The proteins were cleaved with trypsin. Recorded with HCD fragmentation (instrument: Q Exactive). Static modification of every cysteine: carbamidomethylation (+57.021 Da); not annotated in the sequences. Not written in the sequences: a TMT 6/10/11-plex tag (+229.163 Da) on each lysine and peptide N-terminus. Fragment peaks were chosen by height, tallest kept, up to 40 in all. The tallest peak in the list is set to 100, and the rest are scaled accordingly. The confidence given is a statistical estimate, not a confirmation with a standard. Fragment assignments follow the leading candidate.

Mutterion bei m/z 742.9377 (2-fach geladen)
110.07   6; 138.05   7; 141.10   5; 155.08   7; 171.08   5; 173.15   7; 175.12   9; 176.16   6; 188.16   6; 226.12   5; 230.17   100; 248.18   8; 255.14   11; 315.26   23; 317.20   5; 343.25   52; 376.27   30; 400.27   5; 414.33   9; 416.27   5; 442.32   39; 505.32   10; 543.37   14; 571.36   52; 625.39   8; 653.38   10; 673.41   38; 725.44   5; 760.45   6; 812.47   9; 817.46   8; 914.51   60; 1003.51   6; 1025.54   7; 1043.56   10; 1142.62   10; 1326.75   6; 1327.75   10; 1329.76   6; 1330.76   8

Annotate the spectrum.
155.08 (int. PG), 230.17 (cleaved tag), 315.26 (a1), 343.25 (b1), 376.27 (y1), 414.33 (a2), 442.32 (b2), 505.32 (y2), 543.37 (a3), 571.36 (b3), 673.41 (y4), 725.44 (b5), 812.47 (b6), 817.46 (y6), 914.51 (y7), 1025.54 (y8-H2O), 1043.56 (y8), 1142.62 (y9)

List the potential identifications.
LVEPGSPAEK 99%